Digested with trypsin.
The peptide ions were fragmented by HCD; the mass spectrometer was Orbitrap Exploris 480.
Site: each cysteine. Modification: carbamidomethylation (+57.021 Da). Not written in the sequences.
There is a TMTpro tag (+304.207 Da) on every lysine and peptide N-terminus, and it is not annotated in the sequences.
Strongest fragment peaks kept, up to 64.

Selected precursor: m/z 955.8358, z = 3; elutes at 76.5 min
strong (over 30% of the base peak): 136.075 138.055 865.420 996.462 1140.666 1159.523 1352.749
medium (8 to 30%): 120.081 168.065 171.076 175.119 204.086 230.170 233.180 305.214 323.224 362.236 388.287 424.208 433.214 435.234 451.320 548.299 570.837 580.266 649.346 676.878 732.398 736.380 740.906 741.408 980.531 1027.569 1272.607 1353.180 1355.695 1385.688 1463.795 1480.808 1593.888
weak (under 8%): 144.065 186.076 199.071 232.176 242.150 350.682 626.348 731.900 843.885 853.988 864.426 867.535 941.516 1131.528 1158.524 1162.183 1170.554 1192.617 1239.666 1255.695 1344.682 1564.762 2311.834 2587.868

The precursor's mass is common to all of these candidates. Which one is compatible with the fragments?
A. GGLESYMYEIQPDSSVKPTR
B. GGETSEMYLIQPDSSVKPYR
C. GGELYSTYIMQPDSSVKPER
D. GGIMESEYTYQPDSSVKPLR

Candidate B: GGETSEMYLIQPDSSVKPYR.

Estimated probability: 99%
Annotated peaks: 136.075: immonium Y | 175.119: y1 | 242.150: internal IQ | 305.214: tag ion | 362.236: b1 | 435.234: y3 | 548.299: b3 | 570.837: y7++ | 649.346: b4 | 676.878: y9++ | 731.900: y10-H2O++ | 732.398: y10-NH3++ | 736.380: b5 | 740.906: y10++ | 741.408: y10++ M+1 | 853.988: y12++ | 865.420: b6 | 867.535: y4 | 996.462: b7 | 1131.528: a8 | 1140.666: y7 | 1159.523: b8 | 1255.695: y8 | 1272.607: b9 | 1352.749: y9 | 1385.688: b10 | 1480.808: y10 | 1593.888: y11